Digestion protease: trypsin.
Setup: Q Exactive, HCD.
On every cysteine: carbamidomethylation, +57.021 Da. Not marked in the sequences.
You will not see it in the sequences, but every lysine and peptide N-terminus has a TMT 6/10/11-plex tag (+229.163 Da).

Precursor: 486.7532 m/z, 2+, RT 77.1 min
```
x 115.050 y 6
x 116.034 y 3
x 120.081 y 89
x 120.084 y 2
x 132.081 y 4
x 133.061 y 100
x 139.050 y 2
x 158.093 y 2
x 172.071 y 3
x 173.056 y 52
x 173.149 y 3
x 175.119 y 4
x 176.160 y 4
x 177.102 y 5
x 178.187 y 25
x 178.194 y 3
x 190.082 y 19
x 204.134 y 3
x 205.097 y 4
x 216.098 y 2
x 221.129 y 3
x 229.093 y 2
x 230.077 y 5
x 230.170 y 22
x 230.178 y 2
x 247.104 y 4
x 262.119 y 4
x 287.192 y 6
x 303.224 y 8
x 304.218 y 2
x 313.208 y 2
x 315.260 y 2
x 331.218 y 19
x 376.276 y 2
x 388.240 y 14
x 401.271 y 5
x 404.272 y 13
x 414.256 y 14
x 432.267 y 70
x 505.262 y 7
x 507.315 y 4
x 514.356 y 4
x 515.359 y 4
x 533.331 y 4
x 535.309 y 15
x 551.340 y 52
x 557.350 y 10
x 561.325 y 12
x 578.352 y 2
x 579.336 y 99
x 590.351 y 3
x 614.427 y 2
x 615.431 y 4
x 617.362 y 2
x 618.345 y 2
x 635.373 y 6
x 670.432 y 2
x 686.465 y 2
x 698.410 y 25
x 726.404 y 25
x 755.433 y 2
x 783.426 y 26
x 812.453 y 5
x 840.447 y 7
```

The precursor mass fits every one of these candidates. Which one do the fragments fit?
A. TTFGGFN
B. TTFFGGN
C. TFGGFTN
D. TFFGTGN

Candidate B, TTFFGGN. The matched b and y ions number 5 for A, 9 for B, 4 for C and 5 for D.

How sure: near certain, 99%
Peak labels: y1 133.061, b3 579.336, imm F 120.081, b2 432.267, a3 551.340, y2-NH3 173.056, b5 783.426, b4 726.404, a4 698.410, tag ion 230.170, y2 190.082, b1 331.218, b2-H2O 414.256, a2 404.272, b3-H2O 561.325, a1 303.224, b6 840.447, y1-H2O 115.050, a6 812.453, y3-NH3 230.077, int(FG-CO) 177.102, y3 247.104, int(FG) 205.097, int(FGG) 262.119, y2-H2O 172.071, y1-NH3 116.034, a5 755.433, y3-H2O 229.093